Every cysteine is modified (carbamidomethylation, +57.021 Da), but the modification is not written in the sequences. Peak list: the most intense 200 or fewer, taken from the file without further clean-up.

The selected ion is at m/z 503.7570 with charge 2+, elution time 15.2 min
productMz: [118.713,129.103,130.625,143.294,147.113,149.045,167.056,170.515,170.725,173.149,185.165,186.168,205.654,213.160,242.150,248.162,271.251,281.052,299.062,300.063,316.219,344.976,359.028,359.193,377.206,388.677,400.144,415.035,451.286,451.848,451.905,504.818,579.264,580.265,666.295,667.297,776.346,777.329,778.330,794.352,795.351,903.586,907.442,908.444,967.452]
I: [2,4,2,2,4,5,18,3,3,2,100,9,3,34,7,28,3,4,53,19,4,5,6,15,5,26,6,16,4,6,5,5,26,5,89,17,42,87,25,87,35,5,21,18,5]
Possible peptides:
- VLQSSDETK, secure, 99%
Mods: none; Theoretical neutral mass: 1005.4979 Da; Share of listed intensity explained: 79%; From protein: Ethylmalonyl-CoA decarboxylase (ECHDC1, Q9NTX5); Residues: 232-240; Precursor neutral mass: 1005.499 Da
Fragment annotation: y1 = 147.113, y2 = 248.162, y3 = 377.206, y5 = 579.264, y6 = 666.295, y7 = 794.352, y8 = 907.442, b2 = 213.160, y1-18 = 129.103, y3-18 = 359.193, y7-18 = 776.346, y7-17 = 777.329, y7-18^2+ = 388.677, a2 = 185.165, internal-LQ = 242.150, a2 isotope = 186.168, y5 isotope = 580.265, y6 isotope = 667.297, y7-17 isotope = 778.330, y7 isotope = 795.351, y8 isotope = 908.444

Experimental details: The sample was obtained from Homo sapiens. Peptide fragmentation: HCD.